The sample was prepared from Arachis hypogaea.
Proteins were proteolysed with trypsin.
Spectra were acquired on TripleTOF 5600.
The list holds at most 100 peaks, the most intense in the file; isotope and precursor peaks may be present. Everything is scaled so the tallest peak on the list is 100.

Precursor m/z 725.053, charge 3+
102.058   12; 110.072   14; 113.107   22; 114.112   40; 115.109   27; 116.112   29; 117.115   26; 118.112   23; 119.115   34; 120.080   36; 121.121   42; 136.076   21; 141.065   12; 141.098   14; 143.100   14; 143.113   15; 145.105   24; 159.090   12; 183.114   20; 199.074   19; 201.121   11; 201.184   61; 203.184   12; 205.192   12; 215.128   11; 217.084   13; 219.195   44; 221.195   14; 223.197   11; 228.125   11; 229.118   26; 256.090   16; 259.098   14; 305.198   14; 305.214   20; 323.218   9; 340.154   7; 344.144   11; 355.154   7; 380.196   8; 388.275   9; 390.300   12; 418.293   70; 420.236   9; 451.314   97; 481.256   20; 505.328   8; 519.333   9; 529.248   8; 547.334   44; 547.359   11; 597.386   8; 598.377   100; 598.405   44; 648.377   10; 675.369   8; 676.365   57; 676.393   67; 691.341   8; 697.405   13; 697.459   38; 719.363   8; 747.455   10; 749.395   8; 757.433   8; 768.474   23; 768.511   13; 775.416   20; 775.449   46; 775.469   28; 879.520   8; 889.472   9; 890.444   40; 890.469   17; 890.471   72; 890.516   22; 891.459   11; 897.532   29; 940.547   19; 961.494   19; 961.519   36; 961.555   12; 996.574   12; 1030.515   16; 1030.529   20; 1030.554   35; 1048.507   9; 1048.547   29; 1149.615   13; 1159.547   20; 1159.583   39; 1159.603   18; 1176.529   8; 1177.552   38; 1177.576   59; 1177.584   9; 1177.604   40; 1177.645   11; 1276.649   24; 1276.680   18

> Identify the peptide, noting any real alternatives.
(itraq8)-LEEVDASEVEAVFK(itraq8) - near certain

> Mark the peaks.
113.107 reporter, 114.112 reporter, 115.109 reporter, 116.112 reporter, 117.115 reporter, 118.112 reporter, 119.115 reporter, 121.121 reporter, 344.144 EVD internal, 390.300 a1, 418.293 b1, 451.314 y1, 519.333 a2, 547.334 b2, 598.377 y2, 648.377 a3, 676.393 b3, 697.459 y3, 747.455 a4, 749.395 y11^2, 757.433 b4-H2O, 768.474 y4, 775.449 b4, 879.520 y5-H2O, 890.471 b5, 897.532 y5, 961.519 b6, 1030.529 b7-H2O, 1048.547 b7, 1159.583 b8-H2O, 1177.584 b8, 1276.649 b9

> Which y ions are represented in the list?
y1, y2, y3, y4, y5 and y11.